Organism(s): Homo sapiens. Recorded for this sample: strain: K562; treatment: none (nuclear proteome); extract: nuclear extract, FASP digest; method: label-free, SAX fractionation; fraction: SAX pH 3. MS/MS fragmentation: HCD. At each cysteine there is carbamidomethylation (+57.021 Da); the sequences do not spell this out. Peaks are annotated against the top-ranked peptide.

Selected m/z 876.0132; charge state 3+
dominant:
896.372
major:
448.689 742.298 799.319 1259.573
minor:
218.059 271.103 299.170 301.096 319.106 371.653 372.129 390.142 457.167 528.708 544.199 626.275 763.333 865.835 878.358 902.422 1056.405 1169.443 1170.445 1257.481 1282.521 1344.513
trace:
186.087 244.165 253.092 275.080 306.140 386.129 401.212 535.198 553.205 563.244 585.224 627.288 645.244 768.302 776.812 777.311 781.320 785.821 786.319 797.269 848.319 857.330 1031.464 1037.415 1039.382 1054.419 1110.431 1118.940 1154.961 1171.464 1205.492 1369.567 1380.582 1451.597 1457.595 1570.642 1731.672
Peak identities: 271.10 y2 +HD; 386.13 y3 +D; 457.17 y4 +A; 544.20 y5 +S; 645.24 y6 +T; 742.30 y7 +P; 371.65 y7(2+); 799.32 y8 +G; 896.37 y9 +P; 448.69 y9(2+); 1056.41 y10 +C; 528.71 y10(2+); 1170.45 y11 +N; 1257.48 y12 +S; 1344.51 y13 +S; 1457.60 y14 +L; 1037.42 y19(2+); 1118.94 y20(2+) +Y; 218.06 b2 +CG; 319.11 b3 +T; 390.14 b4 +A; 553.21 b5 +Y; 797.27 b7 +ED; 1054.42 b9 +KE; 1169.44 b10 +D; 585.22 b10(2+); 1282.52 b11 +L; 1369.57 b12 +S; 1570.64 b14 +SN; 785.82 b14(2+); 865.84 b15(2+) +C; 253.09 y2-18; 878.36 y9-18; 1110.43 y20-17(2+); 301.10 b3-18; 372.13 b4-18; 535.20 b5-18; 776.81 b14-18(2+); 777.31 b14-17(2+); 857.33 b15-17(2+); 275.08 NC internal; 786.32 b14(2+) 13C
Putative peptide: CGTAYEDKEDLSSNCPGPTSADHD
Reliability: very high
Other contenders: nothing close
Modified residues: only the fixed ones | Bond coverage: 19 of 23 | Source protein: G patch domain-containing protein 11 (GPATCH11, Q8N954) | Protein's organism: Homo sapiens | Precursor neutral mass: 2625.018 Da | Order taken from the database: C1-G2, E6-D7, K8-E9, H23-D24